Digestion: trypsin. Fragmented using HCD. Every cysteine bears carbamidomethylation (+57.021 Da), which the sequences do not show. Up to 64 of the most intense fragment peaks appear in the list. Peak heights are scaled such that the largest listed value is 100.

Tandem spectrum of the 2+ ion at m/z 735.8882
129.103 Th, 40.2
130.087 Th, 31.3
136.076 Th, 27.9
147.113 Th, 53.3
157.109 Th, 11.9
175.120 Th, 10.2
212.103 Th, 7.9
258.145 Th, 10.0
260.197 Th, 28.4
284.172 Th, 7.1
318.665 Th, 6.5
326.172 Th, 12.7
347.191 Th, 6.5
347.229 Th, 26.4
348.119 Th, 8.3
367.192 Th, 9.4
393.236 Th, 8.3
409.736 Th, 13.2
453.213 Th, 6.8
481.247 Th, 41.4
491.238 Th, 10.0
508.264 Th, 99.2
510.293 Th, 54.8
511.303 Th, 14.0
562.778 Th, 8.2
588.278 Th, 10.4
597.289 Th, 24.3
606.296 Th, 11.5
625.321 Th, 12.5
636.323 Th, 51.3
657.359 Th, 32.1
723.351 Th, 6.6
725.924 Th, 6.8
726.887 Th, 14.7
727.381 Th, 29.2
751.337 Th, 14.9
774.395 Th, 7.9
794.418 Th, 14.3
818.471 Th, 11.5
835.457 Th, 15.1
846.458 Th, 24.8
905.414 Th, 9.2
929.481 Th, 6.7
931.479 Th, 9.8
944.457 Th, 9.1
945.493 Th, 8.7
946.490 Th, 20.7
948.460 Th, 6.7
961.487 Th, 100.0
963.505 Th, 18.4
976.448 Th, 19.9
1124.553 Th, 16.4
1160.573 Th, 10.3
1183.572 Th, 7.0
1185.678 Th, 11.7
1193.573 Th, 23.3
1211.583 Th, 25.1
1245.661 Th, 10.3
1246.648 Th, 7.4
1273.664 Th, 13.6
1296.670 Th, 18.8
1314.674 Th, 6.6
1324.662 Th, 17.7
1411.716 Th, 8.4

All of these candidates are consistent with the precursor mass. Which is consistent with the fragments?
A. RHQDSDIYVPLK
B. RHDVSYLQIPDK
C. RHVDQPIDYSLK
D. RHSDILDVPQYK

C.

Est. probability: 0.99
Matched peaks: 129.103 -> y1-H2O+, 130.087 -> y1-NH3+, 136.076 -> immonium Y, 147.113 -> y1+, 260.197 -> y2+, 326.172 -> int. PID, 347.229 -> y3+, 367.192 -> b6++, 393.236 -> b3+, 481.247 -> b8++, 491.238 -> b4-NH3+, 508.264 -> b4+, 510.293 -> y4+, 562.778 -> b9++, 597.289 -> b10-H2O++, 606.296 -> b10++, 625.321 -> y5+, 636.323 -> b5+, 726.887 -> precursor-H2O++, 727.381 -> precursor-NH3++, 835.457 -> y7+, 846.458 -> b7+, 944.457 -> b8-NH3+, 946.490 -> y8-NH3+, 961.487 -> b8+, 1124.553 -> b9+, 1193.573 -> b10-H2O+, 1211.583 -> b10+, 1296.670 -> y11-H2O+, 1314.674 -> y11+, 1324.662 -> b11+